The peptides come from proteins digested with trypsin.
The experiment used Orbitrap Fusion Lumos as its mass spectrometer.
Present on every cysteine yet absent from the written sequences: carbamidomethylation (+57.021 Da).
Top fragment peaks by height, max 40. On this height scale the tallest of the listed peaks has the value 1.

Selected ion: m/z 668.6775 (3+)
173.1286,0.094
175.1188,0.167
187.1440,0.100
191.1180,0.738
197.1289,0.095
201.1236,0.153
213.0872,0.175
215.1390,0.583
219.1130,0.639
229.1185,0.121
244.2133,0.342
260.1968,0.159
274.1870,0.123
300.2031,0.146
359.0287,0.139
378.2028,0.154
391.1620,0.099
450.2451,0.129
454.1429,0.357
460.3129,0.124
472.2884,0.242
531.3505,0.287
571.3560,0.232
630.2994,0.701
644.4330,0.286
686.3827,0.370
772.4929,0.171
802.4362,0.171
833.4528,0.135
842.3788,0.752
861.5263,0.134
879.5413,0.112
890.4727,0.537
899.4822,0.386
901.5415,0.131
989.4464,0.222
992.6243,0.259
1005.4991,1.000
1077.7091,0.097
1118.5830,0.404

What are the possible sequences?
1. RPNFDPDFNEQIASIIK	very strong, 99%

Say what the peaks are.
260.1968 → y2
187.1440 → y3^2
460.3129 → y4
531.3505 → y5
644.4330 → y6
772.4929 → y7
901.5415 → y8
630.2994 → b5
842.3788 → b7
989.4464 → b8
391.1620 → int. FNE

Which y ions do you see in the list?
y2, y3, y4, y5, y6, y7 and y8.